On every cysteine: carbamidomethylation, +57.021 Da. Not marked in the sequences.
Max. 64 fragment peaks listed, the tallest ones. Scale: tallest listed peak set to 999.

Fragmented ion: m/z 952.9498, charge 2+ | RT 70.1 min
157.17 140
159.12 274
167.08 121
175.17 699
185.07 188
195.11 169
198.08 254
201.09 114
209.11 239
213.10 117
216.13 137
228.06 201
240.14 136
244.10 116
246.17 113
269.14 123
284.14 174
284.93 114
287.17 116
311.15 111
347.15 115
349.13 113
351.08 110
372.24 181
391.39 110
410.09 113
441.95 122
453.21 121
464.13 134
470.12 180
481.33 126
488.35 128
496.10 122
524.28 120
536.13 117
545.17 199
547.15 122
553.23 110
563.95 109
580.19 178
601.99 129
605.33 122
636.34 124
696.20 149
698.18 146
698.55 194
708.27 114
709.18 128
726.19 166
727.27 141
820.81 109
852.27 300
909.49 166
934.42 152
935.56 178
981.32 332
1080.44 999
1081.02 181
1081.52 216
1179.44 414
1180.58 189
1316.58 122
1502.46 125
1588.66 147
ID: TGSAGGTGHVVEFCGEAIR (secure, 99%)
Mods: only the fixed ones
Formula: C79H125N25O28S
Calculated monoisotopic mass: 1903.8847 Da
Error: +0.2 ppm
Share of listed intensity explained: 38%
Backbone bonds with an ion: 8 of 18
Observed mass: 1903.885 Da
Order not shown by the fragments: T1-A4, G5-G8, F13-C14, G15-I18
What each peak is: 175.17 is y1 | 228.06 is b3-H2O | 470.12 is y4-H2O | 545.17 is y5 | 698.18 is a9 | 708.27 is b9-H2O | 709.18 is b15²⁺ or b9-NH3 | 726.19 is b9 | 852.27 is y7 | 981.32 is y8 | 1080.44 is y9 | 1179.44 is y10 | 1180.58 is y10 M+1 | 1316.58 is y11 | 1588.66 is y15

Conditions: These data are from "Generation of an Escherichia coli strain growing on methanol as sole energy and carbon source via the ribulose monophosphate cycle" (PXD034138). The sample was obtained from Escherichia coli. The study compares the proteome of an ancestral methanol-dependent Escherichia coli strain (BW25113 ΔfrmA ΔtpiA expressing mdh, hps and phi) grown on methanol plus pyruvate with that of an evolved synthetic methylotroph grown on methanol alone. Five biological replicate cultures per strain were harvested at mid-exponential phase and analysed by label-free proteomics. The sample: material: cells. Proteolysis was carried out with trypsin. The spectra were recorded on Orbitrap Fusion Lumos. Low-resolution MS/MS; allow 0.5 m/z on fragment masses.